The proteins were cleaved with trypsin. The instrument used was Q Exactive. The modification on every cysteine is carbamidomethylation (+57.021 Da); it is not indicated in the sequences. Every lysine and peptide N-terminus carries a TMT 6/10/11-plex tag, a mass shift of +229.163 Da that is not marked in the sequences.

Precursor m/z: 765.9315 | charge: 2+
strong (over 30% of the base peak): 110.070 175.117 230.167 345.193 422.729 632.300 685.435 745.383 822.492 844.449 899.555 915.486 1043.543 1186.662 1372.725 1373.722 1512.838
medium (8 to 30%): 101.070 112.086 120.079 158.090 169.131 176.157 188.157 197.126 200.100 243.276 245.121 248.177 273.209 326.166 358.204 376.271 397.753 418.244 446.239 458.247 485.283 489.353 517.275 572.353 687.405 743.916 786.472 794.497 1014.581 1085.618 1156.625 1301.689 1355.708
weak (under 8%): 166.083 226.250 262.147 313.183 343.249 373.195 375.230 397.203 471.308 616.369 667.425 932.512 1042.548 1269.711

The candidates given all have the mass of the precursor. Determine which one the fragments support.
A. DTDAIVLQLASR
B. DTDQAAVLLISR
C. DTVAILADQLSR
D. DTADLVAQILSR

Answer: D
Compare the matched b and y ions: 13 for A, 10 for B, 9 for C and 20 for D.

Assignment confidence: secure
Fragment annotation: 101.070: immonium Q; 112.086: immonium R-NH3; 158.090: y1-NH3; 175.117: y1; 200.100: internal AQ; 230.167: tag ion; 245.121: y2-NH3; 262.147: y2; 313.183: internal AQI; 345.193: b1; 358.204: y3-NH3; 375.230: y3; 418.244: a2; 446.239: b2; 517.275: b3; 616.369: y5; 632.300: b4; 687.405: y6; 745.383: b5; 786.472: y7; 844.449: b6; 899.555: y8; 915.486: b7; 1014.581: y9; 1043.543: b8; 1085.618: y10; 1156.625: b9; 1186.662: y11; 1269.711: b10